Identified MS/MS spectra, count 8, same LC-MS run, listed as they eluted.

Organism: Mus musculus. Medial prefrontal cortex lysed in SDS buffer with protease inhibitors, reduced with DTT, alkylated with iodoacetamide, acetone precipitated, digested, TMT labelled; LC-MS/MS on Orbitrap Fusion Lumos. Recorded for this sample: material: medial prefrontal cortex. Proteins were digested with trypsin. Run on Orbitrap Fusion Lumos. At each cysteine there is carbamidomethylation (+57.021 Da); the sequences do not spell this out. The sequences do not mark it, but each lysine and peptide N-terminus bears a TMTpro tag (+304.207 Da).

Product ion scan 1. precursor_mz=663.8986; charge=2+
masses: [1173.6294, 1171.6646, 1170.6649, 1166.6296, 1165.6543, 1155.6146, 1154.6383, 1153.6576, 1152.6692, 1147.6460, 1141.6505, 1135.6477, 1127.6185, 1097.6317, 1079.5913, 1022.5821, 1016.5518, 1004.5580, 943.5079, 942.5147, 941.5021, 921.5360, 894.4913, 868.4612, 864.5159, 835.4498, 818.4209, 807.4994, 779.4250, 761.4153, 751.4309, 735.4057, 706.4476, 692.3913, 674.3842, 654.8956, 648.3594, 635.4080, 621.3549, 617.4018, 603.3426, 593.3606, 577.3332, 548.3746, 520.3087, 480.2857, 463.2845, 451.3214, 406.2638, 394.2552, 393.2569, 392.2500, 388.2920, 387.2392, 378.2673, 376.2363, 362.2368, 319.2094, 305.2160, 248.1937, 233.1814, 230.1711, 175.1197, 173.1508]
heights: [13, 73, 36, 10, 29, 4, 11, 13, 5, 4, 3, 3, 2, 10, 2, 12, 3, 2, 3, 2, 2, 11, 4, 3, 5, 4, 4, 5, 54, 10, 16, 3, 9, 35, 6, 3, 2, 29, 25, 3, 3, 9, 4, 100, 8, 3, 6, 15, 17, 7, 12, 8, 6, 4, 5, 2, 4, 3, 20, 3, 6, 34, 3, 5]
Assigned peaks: y(1) at 451.3214, y(2) at 548.3746, y(3) at 635.4080, y(4) at 706.4476, y(5) at 807.4994, y(6) at 864.5159, y(7) at 921.5360, b(1) at 406.2638, b(2) at 463.2845, b(3) at 520.3087, b(4) at 621.3549, b(5) at 692.3913, b(6) at 779.4250, y(3)-H2O at 617.4018, b(4)-H2O at 603.3426, b(5)-H2O at 674.3842, b(6)-H2O at 761.4153, a(1) at 378.2673, a(4) at 593.3606, a(6) at 751.4309, p-H2O++ at 654.8956, intact tag at 305.2160
Best hit: TGGTASPK - very strong
PTMs: only the fixed ones | Formula: C45[13C]14H101N11[15N]4O18 | Matched intensity: 52%

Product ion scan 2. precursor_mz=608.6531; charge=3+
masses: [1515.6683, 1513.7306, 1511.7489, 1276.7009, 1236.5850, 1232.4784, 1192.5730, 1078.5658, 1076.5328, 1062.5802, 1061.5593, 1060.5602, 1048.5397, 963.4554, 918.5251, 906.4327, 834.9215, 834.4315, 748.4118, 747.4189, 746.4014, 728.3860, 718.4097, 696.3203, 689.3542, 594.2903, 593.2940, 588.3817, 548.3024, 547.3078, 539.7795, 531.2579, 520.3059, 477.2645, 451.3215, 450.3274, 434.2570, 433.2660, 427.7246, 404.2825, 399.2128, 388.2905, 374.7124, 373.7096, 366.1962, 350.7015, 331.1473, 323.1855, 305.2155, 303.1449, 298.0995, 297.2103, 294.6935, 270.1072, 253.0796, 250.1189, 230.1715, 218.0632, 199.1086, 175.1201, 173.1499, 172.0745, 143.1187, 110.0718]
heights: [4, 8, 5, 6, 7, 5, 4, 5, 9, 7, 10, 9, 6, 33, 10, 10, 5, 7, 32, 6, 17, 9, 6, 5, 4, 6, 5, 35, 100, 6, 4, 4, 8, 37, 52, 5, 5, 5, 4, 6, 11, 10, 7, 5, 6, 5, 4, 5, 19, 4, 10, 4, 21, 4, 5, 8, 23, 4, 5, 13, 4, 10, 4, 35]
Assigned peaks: y(1) at 451.3215, y(2) at 588.3817, y(2)++ at 294.6935, y(3) at 748.4118, y(3)++ at 374.7124, y(5) at 918.5251, y(6)++ at 539.7795, b(2) at 477.2645, b(3) at 548.3024, b(5) at 746.4014, b(6) at 906.4327, b(7) at 963.4554, b(8) at 1076.5328, b(9) at 1236.5850, y(3)-NH3++ at 366.1962, y(6)-NH3++ at 531.2579, b(5)-H2O at 728.3860, a(3) at 520.3059, a(5) at 718.4097, a(8) at 1048.5397, int PT at 199.1086, int CH at 298.0995, int CGI at 331.1473, imm H at 110.0718, intact tag at 305.2155
Best hit: GDAPTCGICHK - very strong
PTMs: only the fixed ones | Formula: C64[13C]14H128N18[15N]4O23S2 | Matched intensity: 66%

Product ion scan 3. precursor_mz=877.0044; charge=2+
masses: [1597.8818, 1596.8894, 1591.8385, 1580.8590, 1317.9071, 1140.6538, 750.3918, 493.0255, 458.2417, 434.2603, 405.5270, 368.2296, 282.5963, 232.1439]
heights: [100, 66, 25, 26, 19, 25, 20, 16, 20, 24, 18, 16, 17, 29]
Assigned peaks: y(2) at 232.1439, y(4) at 458.2417, b(1) at 434.2603, b(4) at 750.3918
Best hit: EMANLKPEGR - strong
PTMs: only the fixed ones | Formula: C63[13C]14H131N17[15N]4O22S | Matched intensity: 22%

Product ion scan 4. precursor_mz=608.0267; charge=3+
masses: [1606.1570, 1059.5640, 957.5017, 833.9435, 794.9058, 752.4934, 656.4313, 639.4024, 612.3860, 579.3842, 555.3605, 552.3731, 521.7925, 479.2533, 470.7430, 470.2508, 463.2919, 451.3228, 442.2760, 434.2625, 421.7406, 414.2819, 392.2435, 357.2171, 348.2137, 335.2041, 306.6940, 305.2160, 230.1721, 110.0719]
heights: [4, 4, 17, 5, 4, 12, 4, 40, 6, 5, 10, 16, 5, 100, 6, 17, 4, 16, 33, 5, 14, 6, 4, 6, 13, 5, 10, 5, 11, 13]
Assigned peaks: y(1) at 451.3228, y(2) at 552.3731, y(3) at 639.4024, y(4) at 752.4934, b(1) at 442.2760, b(2) at 555.3605, b(3) at 612.3860, b(3)++ at 306.6940, b(4)++ at 357.2171, b(5)++ at 421.7406, b(6) at 957.5017, b(6)++ at 479.2533, b(4)-H2O++ at 348.2137, b(6)-H2O++ at 470.2508, a(1) at 414.2819, imm H at 110.0719, intact tag at 305.2160
Best hit: HLGTEDIISTK - very strong
PTMs: only the fixed ones | Formula: C68[13C]14H138N16[15N]4O25 | Matched intensity: 84%

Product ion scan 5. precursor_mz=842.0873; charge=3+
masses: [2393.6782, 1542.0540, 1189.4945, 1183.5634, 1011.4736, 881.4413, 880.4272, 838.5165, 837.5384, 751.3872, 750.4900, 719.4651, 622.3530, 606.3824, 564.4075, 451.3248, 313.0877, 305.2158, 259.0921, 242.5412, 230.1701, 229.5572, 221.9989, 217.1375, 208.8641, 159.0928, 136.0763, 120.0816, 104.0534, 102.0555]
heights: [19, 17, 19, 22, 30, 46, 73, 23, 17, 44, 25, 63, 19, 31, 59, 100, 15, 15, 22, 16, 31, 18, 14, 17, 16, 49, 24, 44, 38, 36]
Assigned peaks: y(1) at 451.3248, y(2) at 564.4075, y(3) at 750.4900, b(4) at 751.3872, b(5) at 880.4272, b(6) at 1011.4736, imm E at 102.0555, imm M at 104.0534, imm F at 120.0816, imm W at 159.0928, intact tag at 305.2158
Best hit: SETEEMGDEEVFSWLK - strong
PTMs: only the fixed ones | Formula: C99[13C]14H172N20[15N]4O38S | Matched intensity: 53%

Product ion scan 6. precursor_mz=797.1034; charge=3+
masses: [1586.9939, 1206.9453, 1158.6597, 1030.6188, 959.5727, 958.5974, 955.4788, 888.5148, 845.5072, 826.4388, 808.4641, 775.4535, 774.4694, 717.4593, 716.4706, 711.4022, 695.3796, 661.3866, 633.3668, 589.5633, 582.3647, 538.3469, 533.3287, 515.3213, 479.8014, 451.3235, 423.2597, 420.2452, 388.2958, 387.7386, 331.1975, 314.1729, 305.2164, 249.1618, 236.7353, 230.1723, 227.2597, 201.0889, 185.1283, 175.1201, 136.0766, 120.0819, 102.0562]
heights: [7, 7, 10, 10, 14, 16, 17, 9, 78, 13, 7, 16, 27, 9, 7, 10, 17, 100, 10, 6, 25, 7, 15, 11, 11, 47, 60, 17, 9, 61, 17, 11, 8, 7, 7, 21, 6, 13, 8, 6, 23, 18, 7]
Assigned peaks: y(1) at 451.3235, y(2) at 582.3647, y(3) at 711.4022, y(4) at 826.4388, y(5) at 955.4788, b(1) at 420.2452, b(2) at 533.3287, b(3) at 661.3866, b(4) at 774.4694, b(5) at 845.5072, b(6) at 958.5974, b(8) at 1158.6597, b(2)-H2O at 515.3213, int LA at 185.1283, int AE at 201.0889, int LAE at 314.1729, imm E at 102.0562, imm Y at 136.0766, intact tag at 305.2164
Best hit: DLQLALAELYEDEMK - very strong
PTMs: only the fixed ones | Formula: C94[13C]14H175N19[15N]4O34S | Matched intensity: 57%

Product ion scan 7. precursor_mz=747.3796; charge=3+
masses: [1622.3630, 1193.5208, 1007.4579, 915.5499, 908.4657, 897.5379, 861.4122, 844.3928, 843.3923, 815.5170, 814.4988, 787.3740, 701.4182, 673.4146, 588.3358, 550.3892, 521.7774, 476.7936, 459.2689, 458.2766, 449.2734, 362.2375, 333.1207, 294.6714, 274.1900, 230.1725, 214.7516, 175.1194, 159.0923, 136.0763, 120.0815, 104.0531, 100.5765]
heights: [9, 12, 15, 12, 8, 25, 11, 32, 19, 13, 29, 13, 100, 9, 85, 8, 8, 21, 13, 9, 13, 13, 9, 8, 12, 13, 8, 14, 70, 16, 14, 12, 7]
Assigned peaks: y(1) at 175.1194, y(2) at 274.1900, y(4) at 459.2689, y(8) at 861.4122, b(1) at 362.2375, b(3) at 588.3358, b(4) at 701.4182, b(5) at 814.4988, b(6) at 915.5499, y(8)-H2O at 843.3923, y(8)-NH3 at 844.3928, b(6)-H2O at 897.5379, imm M at 104.0531, imm F at 120.0815, imm W at 159.0923
Best hit: GPELLTMWFGESEANVR - strong
PTMs: only the fixed ones | Formula: C94[13C]7H155N23[15N]2O30S | Matched intensity: 70%

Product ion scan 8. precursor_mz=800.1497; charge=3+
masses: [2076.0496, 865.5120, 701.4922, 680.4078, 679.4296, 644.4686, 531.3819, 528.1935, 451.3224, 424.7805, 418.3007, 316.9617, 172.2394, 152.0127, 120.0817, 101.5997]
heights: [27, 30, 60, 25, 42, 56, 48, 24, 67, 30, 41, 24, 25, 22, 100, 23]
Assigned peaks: y(1) at 451.3224, y(3) at 679.4296, y(4) at 865.5120, b(1) at 418.3007, b(2) at 531.3819, b(3) at 644.4686, b(4) at 701.4922, imm F at 120.0817
Best hit: LLIGFESGTVVLWDLK - strong
PTMs: only the fixed ones | Formula: C102[13C]14H186N20[15N]4O29 | Matched intensity: 69%